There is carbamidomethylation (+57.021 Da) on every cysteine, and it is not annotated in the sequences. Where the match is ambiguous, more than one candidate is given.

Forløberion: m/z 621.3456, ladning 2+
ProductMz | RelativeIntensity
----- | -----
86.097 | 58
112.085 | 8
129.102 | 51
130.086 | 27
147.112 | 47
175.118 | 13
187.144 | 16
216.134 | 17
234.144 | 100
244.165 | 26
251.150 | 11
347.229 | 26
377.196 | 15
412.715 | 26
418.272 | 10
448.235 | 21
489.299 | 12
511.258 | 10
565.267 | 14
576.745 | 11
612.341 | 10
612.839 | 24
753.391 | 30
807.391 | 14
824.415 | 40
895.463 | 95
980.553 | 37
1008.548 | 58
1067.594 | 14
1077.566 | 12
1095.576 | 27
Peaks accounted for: imm(L/I) (86.097) | imm(R-NH3) (112.085) | y1-H2O (129.102) | y1-NH3 (130.086) | y1 (147.112) | y2-H2O (216.134) | y2 (234.144) | y3 (347.229) | b6²⁺ (377.196) | b7²⁺ (412.715) | y4 (418.272) | b8²⁺ (448.235) | y5 (489.299) | b4 (511.258) | prec-H2O²⁺ (612.341) | prec-NH3²⁺ (612.839) | b6 (753.391) | b7-NH3 (807.391) | b7 (824.415) | b8 (895.463) | a9 (980.553) | b9 (1008.548) | b10-H2O (1077.566) | b10 (1095.576)
Peptide call: RQPELEAALSK
Chance of being right: 0.99
Other candidates: none found
PTMs: none; Monoisotopic mass: 1240.6776 Da; Cleavages seen: 6 of 10; Measured neutral mass: 1240.677 Da; Order not fixed by the main ion series: R1-E4, L5-E6

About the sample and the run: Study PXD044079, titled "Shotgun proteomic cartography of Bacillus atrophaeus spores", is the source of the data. Species of origin: Bacillus atrophaeus ATCC 9372. Recorded for this sample: strain: ATCC 9372; material: spores; extract: SDS-PAGE single band, trypsin digest. Digestion of the proteins employed trypsin. The instrument was Q Exactive HF.